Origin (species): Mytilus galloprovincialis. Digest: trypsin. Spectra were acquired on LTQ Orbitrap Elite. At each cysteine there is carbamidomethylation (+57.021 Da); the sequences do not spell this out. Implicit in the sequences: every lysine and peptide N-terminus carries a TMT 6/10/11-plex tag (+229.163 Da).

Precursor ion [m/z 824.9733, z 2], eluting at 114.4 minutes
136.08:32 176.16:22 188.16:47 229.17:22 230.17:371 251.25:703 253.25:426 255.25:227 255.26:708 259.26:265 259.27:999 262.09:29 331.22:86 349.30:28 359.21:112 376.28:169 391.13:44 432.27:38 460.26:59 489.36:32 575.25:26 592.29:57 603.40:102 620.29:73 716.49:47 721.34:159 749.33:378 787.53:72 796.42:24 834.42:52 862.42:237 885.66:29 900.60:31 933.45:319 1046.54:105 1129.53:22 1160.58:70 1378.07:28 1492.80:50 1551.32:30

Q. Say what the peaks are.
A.
b_4	749.33
cleaved tag	230.17
b_6	933.45
b_5	862.42
y_1	376.28
a_4	721.34
b_1	359.21
b_7	1046.54
y_3	603.40
a_1	331.22
b_3	620.29
y_5	787.53
b_8	1160.58
b_2	460.26
a_3	592.29
a_5	834.42
y_4	716.49
internal TCE	391.13
a_2	432.27
y_2	489.36
y_6	900.60

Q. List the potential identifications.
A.
#1 ETCEIAINIK (confidence 0.99)